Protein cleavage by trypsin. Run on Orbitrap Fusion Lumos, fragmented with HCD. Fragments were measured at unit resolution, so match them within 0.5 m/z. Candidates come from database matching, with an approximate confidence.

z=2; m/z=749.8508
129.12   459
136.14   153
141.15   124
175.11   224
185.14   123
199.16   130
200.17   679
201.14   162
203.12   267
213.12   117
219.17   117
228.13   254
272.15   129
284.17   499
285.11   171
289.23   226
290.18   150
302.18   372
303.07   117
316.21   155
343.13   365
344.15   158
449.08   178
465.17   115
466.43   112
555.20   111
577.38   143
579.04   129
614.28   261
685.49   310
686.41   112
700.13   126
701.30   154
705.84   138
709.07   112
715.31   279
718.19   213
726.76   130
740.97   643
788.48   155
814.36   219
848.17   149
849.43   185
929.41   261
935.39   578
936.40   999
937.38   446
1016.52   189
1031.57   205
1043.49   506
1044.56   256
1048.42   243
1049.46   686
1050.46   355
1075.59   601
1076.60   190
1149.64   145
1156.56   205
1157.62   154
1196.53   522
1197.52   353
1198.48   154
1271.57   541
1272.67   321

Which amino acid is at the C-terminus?
R = arginine.

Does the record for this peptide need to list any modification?
Yes. Modification entry: N-ethylmaleimide on C11.

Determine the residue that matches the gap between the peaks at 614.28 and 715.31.
Between the peaks lies a gap of 101.03, matching threonine (T), for which the residue mass is 101.05.

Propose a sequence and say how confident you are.
NIDINDVTPNC[+125.0477]R (confident, 99%)

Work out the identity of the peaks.
- 175.11: y1
- 614.28: y4
- 715.31: y5
- 814.36: y6
- 929.41: y7
- 465.17: y7^2+
- 1043.49: y8
- 1156.56: y9
- 579.04: y9^2+
- 1271.57: y10
- 228.13: b2
- 343.13: b3
- 200.17: a2
- 740.97: precursor-H2O^2+
- 1044.56: y8 isotope
- 1157.62: y9 isotope
- 1272.67: y10 isotope

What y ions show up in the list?
y1, y4, y5, y6, y7, y8, y9 and y10.

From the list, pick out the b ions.
b2 and b3.